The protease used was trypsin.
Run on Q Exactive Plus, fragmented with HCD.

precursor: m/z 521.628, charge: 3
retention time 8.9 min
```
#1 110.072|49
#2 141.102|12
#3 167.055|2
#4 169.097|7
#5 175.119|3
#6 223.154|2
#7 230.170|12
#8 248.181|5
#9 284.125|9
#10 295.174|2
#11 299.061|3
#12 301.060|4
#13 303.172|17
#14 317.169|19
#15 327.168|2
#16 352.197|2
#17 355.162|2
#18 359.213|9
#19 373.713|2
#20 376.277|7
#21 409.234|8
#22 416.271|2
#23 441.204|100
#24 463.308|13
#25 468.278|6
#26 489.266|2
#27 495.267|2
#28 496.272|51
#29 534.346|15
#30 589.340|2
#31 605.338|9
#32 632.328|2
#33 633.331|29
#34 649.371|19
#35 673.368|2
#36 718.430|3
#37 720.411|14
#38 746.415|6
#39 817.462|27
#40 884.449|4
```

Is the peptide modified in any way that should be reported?
Yes, the peptide bears a TMT 6/10/11-plex tag on the N-terminus and a TMT 6/10/11-plex tag on K10.

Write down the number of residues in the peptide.
Residue count: 10.

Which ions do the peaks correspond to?
y(1) +K(+229.16) 376.28 | y(2) +S 463.31 | y(3) +A 534.35 | y(4) +D 649.37 | y(5) +A 720.41 | y(6) +P 817.46 | y(6) 2+ 409.23 | b(1) +(+229.16)-E 359.21 | b(2) +H 496.27 | b(3) +H 633.33 | b(3) 2+ 317.17 | b(4) +I 746.42 | b(4) 2+ 373.71 | y(2)-H2O 2+ 223.15 | y(5)-NH3 2+ 352.20 | a(2) 468.28 | a(3) 605.34 | PA-CO internal 141.10 | PA internal 169.10 | PAD internal 284.13 | PADA internal 355.16 | imm H 110.07 | whole tag 230.17

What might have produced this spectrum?
(+229.16)-EHHIPADASK(+229.16) (0.99)

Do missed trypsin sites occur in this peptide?
No missed cleavages.

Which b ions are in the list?
b1, b2, b3 and b4.

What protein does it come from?
protein-histidine N-methyltransferase (METTL18, A0A8V0YH60), residues 49 to 58.

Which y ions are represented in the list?
y1, y2, y3, y4, y5 and y6.